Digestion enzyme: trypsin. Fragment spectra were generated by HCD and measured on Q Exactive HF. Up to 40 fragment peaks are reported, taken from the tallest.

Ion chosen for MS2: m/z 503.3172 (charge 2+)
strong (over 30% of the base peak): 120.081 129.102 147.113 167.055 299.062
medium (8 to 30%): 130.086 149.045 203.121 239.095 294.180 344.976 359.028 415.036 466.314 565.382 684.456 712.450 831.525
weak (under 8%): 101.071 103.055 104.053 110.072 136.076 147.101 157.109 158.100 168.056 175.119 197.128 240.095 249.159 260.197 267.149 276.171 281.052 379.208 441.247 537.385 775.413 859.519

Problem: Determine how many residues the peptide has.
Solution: The peptide is 8 residues long.

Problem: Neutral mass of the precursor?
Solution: Subtract 1.00728 from the m/z and multiply the result by 2: 1004.620 Da.

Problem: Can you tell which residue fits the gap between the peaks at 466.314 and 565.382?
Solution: The interval measures 99.068 and matches valine (V), residue mass 99.068.

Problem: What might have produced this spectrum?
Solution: RPVLVFFK [very strong, 99%]

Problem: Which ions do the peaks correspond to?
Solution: immonium F 120.081; y1 147.113; y1-18 129.102; b6 712.450; b5 565.382; y1-17 130.086; a6 684.456; y2 294.180; a7 831.525; b4 466.314; a5 537.385; b7 859.519; y2-18 276.171; y3 441.247

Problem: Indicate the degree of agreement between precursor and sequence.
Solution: The calculated m/z is 503.3158, so the error is +2.7 ppm.